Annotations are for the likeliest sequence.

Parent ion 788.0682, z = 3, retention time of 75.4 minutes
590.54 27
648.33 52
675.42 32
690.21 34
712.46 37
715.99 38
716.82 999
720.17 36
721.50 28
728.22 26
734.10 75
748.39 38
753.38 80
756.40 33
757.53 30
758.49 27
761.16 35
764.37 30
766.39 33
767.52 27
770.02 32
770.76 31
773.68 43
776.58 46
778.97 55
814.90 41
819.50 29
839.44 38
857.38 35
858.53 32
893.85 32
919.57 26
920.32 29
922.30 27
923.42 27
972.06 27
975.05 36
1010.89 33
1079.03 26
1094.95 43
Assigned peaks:
753.38,y13 2+
857.38,b9
920.32,y7
Sequence: ASALACLKVPEANSSWMDTVIR
Confidence in the match: 0.90
Alternatives: nothing close
Modified residues: none
Elemental formula: C102H168N28O32S2
Calculated monoisotopic mass: 2361.1821 Da
Error: +0.3 ppm
Intensity explained: 6%
Cleavages seen: 2 of 21
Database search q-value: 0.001
Precursor neutral mass: 2361.183 Da
Order not shown by the fragments: A1-V9, P10-S15, W16-R22

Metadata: Digestion of the proteins employed trypsin. Ions fragmented via CID. Fragment masses are of low resolution, good to about 0.5 m/z.